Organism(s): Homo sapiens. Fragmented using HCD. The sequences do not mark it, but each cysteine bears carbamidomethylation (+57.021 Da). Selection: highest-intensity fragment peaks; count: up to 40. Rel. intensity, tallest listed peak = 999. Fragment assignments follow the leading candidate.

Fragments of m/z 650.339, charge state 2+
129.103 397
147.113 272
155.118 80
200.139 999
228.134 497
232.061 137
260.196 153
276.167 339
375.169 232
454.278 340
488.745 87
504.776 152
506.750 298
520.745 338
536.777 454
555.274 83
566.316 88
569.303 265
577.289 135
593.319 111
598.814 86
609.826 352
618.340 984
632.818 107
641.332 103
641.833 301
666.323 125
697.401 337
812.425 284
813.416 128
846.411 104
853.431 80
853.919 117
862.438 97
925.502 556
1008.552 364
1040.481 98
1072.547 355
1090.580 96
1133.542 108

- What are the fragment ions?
  129.103 y1-H2O; 147.113 y1; 200.139 a2; 228.134 b2; 260.196 y2; 375.169 b3; 454.278 y4; 504.776 y9-CH4SO^2+; 520.745 b9^2+; 536.777 y9^2+; 569.303 y5; 577.289 b10^2+; 593.319 y10^2+; 618.340 precursor-CH4SO^2+; 641.332 precursor-H2O^2+; 641.833 precursor-NH3^2+; 697.401 y6; 812.425 y7; 846.411 b7; 925.502 y8; 1008.552 y9-CH4SO; 1040.481 b9; 1072.547 y9

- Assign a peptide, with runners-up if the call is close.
  NLM(+15.99)LDKDGHIK (0.99)